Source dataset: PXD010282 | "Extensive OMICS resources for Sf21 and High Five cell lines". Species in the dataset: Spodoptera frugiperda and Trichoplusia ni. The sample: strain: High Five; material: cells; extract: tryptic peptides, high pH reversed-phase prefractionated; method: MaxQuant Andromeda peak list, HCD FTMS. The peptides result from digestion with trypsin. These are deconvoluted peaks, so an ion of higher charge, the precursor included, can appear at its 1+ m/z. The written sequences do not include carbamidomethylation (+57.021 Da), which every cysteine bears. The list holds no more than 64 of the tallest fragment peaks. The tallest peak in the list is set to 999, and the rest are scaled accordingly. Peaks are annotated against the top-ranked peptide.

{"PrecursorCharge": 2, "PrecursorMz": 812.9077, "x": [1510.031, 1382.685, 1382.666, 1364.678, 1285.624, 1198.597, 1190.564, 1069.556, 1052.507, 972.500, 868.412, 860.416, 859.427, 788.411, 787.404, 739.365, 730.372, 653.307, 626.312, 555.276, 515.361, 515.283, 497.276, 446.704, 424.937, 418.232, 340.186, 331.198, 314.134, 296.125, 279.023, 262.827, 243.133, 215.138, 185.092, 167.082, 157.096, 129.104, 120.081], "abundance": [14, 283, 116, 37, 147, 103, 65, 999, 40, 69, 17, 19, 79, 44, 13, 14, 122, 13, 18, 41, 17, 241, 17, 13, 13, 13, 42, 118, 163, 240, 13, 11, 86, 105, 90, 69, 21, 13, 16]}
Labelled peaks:
1069.556	y10
1382.685	y13
515.283	y5
296.125	internal EPS-H2O
314.134	internal EPS
1285.624	y12
730.372	y7
331.198	y3
215.138	a2
1198.597	y11
185.092	internal PS
243.133	b2
859.427	y8
972.500	y9
167.082	internal PS-H2O
1190.564	b11-NH3
340.186	b3
555.276	internal PLESQ
1364.678	y13-H2O
157.096	internal PS-CO
626.312	y6-NH3
497.276	y5-H2O
129.104	y1-H2O
418.232	y4
653.307	b6
Peptide candidates: {"IEPSEPLESQPSPSK": "99%"}
Mods: none
Elemental formula: C70H113N17O27
Monoisotopic mass: 1623.7992 Da
Precursor mass error: +1.0 ppm
Explained intensity: 90%
Cleavages seen: 10 of 14
Species: Trichoplusia ni
Precursor neutral mass: 1623.801 Da
Order not shown by the fragments: I1-E2, S9-Q10, P13-K15